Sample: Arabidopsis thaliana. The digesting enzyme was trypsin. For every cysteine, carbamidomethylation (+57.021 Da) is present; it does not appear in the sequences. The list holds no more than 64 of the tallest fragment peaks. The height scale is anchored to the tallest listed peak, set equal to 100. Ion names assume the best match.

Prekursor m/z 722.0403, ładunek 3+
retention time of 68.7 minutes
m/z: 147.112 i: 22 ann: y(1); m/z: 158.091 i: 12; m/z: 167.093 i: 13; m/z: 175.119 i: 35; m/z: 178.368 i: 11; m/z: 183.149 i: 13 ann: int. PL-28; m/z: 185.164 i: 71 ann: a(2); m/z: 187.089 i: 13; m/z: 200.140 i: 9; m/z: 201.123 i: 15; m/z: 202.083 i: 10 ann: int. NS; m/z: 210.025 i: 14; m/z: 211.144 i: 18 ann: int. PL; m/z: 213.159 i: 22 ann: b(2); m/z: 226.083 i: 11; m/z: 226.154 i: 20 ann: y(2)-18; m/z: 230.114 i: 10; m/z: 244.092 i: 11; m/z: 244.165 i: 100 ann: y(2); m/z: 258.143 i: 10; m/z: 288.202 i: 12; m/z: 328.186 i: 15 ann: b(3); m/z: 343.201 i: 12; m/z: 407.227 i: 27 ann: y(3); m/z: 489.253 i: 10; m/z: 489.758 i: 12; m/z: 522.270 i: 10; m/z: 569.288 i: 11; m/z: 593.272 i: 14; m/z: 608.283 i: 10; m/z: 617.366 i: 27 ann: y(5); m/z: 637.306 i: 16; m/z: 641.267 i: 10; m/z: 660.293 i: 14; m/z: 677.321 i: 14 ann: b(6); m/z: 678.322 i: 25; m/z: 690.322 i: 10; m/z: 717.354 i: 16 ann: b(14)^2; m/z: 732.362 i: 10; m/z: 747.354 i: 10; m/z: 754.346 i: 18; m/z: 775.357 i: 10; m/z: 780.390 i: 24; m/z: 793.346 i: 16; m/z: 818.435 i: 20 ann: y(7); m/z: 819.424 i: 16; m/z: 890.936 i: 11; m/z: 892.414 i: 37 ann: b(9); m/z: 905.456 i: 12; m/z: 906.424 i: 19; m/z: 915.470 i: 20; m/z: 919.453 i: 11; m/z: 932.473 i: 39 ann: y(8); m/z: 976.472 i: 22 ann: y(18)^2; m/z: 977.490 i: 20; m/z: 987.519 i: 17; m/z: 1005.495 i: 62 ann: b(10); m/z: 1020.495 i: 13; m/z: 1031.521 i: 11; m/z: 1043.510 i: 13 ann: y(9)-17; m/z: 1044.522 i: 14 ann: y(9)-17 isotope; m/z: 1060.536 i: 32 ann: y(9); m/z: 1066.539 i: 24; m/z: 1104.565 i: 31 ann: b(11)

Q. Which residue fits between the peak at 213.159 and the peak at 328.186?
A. The two peaks differ by 115.027; this matches aspartate (D), residue mass 115.027.

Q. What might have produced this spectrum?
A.
1. VLDPDHTGGLVQNSNPLYPK (99%)

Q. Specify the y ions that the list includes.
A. y1, y2, y3, y5, y7, y8, y9 and y18.

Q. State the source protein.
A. At3g01890 (SWP73A, Q147F4), residues 169 to 188 (not unique: other genes encoding it, 3).